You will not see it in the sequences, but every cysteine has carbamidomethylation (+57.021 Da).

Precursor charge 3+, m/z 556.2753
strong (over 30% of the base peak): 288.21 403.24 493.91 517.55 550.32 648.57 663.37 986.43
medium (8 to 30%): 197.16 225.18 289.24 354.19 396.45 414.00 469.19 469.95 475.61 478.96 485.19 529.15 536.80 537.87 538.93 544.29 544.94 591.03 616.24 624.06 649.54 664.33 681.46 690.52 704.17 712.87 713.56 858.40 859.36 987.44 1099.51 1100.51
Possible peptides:
1. ELEDM(ox)NQKLFDLR	near certain, 99%
Modified residues: oxidation on M5
Molecular formula: C71H115N19O25S
Calculated monoisotopic mass: 1665.8032 Da
Mass error: +0.5 ppm
Matched intensity: 76%
From protein: Troponin I, fast skeletal muscle (Tnni2, P13412)
Residues: 92-104
Neutral mass: 1665.804 Da
Stretches of unproven order: E1-L2, N6-Q7, L12-R13
Peak identities: 225.18 = b2-H2O, 288.21 = y2, 354.19 = b3-H2O, 396.45 = y6²⁺, 403.24 = y3, 469.19 = b4-H2O, 493.91 = b8-H2O²⁺, 517.55 = y8²⁺, 550.32 = y4, 591.03 = y9²⁺, 616.24 = b5-H2O, 624.06 = b10-H2O²⁺, 648.57 = y10²⁺, 663.37 = y5, 664.33 = y5 13C, 681.46 = b11-H2O²⁺, 690.52 = b11²⁺, 712.87 = y11²⁺, 858.40 = b7-H2O, 859.36 = b7-H2O 13C, 986.43 = b8-H2O, 987.44 = b8-H2O 13C, 1099.51 = b9-H2O, 1100.51 = b9-H2O 13C

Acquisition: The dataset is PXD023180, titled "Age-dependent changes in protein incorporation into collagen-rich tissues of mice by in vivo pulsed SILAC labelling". Sample origin: Mus musculus. Sample conditions: treatment: pulsed SILAC heavy lysine diet. The protein sample was treated with trypsin for digestion. The data were collected using CID fragmentation. MS2 resolution: low (0.5 m/z tolerance).